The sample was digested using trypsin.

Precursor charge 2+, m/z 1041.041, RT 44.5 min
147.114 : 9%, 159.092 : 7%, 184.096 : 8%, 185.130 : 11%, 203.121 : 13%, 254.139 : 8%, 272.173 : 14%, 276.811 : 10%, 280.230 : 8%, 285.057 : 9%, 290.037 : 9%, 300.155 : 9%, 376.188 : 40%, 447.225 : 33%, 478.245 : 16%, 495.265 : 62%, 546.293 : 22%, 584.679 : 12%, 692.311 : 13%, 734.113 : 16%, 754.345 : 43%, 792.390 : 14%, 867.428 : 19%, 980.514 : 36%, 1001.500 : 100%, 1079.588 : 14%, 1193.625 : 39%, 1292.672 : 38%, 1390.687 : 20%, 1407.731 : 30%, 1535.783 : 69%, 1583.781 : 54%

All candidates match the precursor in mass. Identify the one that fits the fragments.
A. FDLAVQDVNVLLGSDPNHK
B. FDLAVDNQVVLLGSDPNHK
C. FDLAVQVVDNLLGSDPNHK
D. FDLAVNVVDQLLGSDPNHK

A, that is, FDLAVQDVNVLLGSDPNHK. Matching the b and y ions to the spectrum gives 13 for A, 10 for B, 10 for C and 9 for D.

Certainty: 99%
Marked peaks: 147.114: y1 +K, 495.265: y4 +PNH, 754.345: y7 +GSD, 867.428: y8 +L, 980.514: y9 +L, 1079.588: y10 +V, 1193.625: y11 +N, 1292.672: y12 +V, 1407.731: y13 +D, 1535.783: y14 +Q, 376.188: b3 +FDL, 447.225: b4 +A, 546.293: b5 +V, 478.245: y4-17, 1390.687: y13-17, 185.130: LA internal, 300.155: DLA internal